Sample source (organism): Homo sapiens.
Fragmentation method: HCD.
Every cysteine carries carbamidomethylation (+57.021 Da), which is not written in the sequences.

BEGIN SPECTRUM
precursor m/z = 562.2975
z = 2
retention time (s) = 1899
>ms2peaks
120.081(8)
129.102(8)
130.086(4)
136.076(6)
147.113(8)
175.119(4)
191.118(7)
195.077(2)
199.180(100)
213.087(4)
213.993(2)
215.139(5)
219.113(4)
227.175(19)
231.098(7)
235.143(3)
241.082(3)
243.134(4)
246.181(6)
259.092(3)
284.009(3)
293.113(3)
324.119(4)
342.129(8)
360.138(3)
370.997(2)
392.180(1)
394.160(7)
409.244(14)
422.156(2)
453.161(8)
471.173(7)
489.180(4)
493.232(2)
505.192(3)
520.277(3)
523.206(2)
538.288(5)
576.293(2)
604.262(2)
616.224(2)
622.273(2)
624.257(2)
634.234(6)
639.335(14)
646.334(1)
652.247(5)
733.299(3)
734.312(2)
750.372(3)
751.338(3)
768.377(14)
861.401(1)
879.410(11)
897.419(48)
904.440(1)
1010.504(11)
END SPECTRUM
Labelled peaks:
| m/z | ion |
|---|---|
| 147.113 | y1 |
| 246.181 | y2 |
| 409.244 | y3 |
| 538.288 | y4 |
| 639.335 | y5 |
| 768.377 | y6 |
| 897.419 | y7 |
| 1010.504 | y8 |
| 227.175 | b2 |
| 129.102 | y1-H2O |
| 130.086 | y1-NH3 |
| 520.277 | y4-H2O |
| 750.372 | y6-H2O |
| 879.410 | y7-H2O |
| 199.180 | a2 |
| 213.087 | internal-ET-H2O |
| 215.139 | internal-IE-CO |
| 231.098 | internal-ET |
| 241.082 | internal-EE-H2O |
| 243.134 | internal-IE |
| 259.092 | internal-EE |
| 293.113 | internal-EY |
| 342.129 | internal-EET-H2O |
| 360.138 | internal-EET |
| 392.180 | internal-EYV |
| 394.160 | internal-TEY |
| 489.180 | internal-EETE |
| 493.232 | internal-TEYV |
| 523.206 | internal-ETEY |
| 136.076 | immonium Y |
ID: IIEETEYVK
Confidence: 0.99
Chemical formula: C51H82N10O18
Intensity explained: 78%
Taxon: Homo sapiens
Observed mass: 1122.580 Da